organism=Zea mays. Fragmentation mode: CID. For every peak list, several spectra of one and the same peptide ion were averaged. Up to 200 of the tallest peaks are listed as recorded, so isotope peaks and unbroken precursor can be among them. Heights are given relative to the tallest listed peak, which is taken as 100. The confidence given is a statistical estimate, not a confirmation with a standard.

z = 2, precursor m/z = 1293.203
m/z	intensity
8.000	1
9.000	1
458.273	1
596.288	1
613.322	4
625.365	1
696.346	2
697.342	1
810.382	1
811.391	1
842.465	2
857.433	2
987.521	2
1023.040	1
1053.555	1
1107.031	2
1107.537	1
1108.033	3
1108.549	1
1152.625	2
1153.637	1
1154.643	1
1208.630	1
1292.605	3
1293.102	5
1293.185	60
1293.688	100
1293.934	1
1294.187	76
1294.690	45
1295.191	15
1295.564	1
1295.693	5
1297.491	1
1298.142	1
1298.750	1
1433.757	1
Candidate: AVINSGAPFPVVPQVISVNPTHWR (90%)
Modifications: none | Molecular formula: C120H185N33O31 | Calculated monoisotopic mass: 2584.3914 Da | Share of listed intensity explained: 87% | Order not fixed by the main ion series: A1-A7, P8-F9, P10-V11, P13-Q14, V15-V18, P20-R24
Annotated peaks:
b7-NH3	596.29
b7	613.32
y5	696.35
y5 isotope	697.34
y6	810.38
y6 isotope	811.39
b9	857.43
b11	1053.56
b12	1152.63
b12 isotope	1153.64
b12 2nd isotope	1154.64
y10	1208.63
parent²⁺	1293.19
parent²⁺ isotope	1293.69
parent²⁺ 2nd isotope	1294.19
parent²⁺ 3rd isotope	1294.69
y12	1433.76